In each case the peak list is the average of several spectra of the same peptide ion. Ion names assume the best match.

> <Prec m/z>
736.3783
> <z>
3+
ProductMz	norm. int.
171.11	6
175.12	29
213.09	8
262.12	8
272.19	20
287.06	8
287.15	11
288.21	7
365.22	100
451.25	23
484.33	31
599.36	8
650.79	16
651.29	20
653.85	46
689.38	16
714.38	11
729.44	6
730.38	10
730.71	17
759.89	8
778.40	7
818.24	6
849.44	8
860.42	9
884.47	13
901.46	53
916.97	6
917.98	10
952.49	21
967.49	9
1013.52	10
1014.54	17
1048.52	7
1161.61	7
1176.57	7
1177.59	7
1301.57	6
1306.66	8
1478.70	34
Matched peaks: y1 at 175.12; y4(2+) at 272.19; y6 at 729.44; y6(2+) at 365.22; y13(2+) at 759.89; y15(2+) at 860.42; y16(2+) at 916.97; y17(2+) at 952.49; b6 at 689.38; b8 at 901.46; b9 at 1014.54; b11 at 1306.66; b13 at 1478.70; b17(2+) at 967.49; y8-NH3 at 884.47; y9-NH3 at 1013.52; y10-NH3 at 1176.57; b2-NH3 at 287.15; p-H2O(3+) at 730.38; p-NH3(3+) at 730.71; int. PD at 213.09; y10-NH3 M+1 at 1177.59
Possible peptides:
- FRALSNPDLYEGDGELRVR, 99%
PTMs: none
Share of listed intensity explained: 64%
Protein match: Chaperone protein HtpG (htpG, P0A6Z3)
Species: Escherichia coli
Order not shown by the fragments: F1-R2, S5-N6, P7-D8, Y10-E11, G12-D13, G14-E15, L16-R17

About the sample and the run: Organism(s): Escherichia coli. Acquired with HCD fragmentation.